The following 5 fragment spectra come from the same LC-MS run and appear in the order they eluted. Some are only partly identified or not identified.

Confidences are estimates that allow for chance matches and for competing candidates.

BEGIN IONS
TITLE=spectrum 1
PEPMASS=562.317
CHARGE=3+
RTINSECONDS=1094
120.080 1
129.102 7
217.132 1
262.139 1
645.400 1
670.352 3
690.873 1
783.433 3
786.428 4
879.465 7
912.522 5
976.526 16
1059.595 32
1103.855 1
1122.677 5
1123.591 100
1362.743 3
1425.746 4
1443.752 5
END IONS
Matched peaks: y2 +DK 262.14, y6 670.35, y7 +L 783.43, y12 1443.75, y13++ +K 786.43, y1-H2O 129.10, y12-H2O 1425.75
Suggested sequence: IKQKM(+15.99)KELASLHDK
Conf.: probable
Modified residues: oxidation on M5; Theoretical neutral mass: 1683.9342 Da; Protein: Syntaxin-16 (STX16, O14662); Residues whose order the peaks leave open: Q3-E7, A9-H12, D13-K14

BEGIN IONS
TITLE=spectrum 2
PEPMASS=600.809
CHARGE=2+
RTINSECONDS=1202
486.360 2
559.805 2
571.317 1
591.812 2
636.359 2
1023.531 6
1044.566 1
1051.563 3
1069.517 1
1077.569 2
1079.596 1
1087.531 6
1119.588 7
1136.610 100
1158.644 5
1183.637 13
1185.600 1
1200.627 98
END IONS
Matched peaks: b5 636.36, b9 1069.52, precursor-H2O++ 591.81
Suggested sequence: RPRPEGM(+15.99)QTL
Conf.: uncertain
Alternatives: IPVSSSFSYTL [outside chance]; IVFNPSFVFM [outside chance]
More than one sequence is compatible with the scan.

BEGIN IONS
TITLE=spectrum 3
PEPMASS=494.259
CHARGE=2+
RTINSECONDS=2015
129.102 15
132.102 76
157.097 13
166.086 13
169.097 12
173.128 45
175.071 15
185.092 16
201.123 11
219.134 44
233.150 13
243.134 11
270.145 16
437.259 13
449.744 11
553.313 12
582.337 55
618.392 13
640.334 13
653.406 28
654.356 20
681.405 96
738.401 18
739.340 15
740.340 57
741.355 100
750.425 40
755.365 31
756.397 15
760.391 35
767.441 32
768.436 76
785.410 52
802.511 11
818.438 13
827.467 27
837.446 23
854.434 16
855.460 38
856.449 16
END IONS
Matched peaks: y1 +L 132.10, y2 +T 233.15, b5 553.31, b6 +S 640.33, b7 +D 755.37
Suggested sequence: RPLDASDTL
Conf.: favoured

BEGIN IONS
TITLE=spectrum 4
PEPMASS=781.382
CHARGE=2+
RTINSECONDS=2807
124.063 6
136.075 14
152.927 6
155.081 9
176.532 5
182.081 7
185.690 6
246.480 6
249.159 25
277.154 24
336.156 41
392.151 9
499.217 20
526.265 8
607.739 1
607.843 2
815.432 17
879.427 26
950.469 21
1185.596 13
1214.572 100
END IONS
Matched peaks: y1 +Y 182.08, y3 +PG 336.16, y4 +Y 499.22, y10 1214.57, b2 +YI 277.15, b8 950.47, a2 249.16, internal-PG 155.08, Y immonium 136.08
Suggested sequence: YIAPM(+15.99)TEKLYPGY
Conf.: secure
Modified residues: oxidation on M5; Theoretical neutral mass: 1560.7534 Da; Protein: Procollagen-lysine,2-oxoglutarate 5-dioxygenase 1 (PLOD1, Q02809); Residues whose order the peaks leave open: Y1-I2, P4-K8, P11-G12

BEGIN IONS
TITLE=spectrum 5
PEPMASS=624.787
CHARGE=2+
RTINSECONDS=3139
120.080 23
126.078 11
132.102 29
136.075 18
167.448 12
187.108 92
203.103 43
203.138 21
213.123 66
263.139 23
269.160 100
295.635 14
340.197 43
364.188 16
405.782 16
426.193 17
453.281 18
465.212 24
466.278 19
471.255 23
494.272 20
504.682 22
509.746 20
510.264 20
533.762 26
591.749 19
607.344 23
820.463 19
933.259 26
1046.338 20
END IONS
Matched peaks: nothing assigned
Suggested sequence: no reliable match

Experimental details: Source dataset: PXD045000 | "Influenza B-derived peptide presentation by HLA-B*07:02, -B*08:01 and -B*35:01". Sample organism: Homo sapiens. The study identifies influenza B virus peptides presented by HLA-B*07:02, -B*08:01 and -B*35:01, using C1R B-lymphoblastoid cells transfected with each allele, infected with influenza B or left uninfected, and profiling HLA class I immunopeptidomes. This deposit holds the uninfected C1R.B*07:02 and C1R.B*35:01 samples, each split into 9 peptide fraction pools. Recorded for this sample: strain: C1R.B*07:02; material: B-lymphoblastoid cells; genotype: transfected with HLA-B*07:02; treatment: uninfected; extract: HLA class I peptides immunopurified with W6/32 antibody; fraction: pool 2. Note that the peptides were measured with no protease digestion. Spectra from Q Exactive.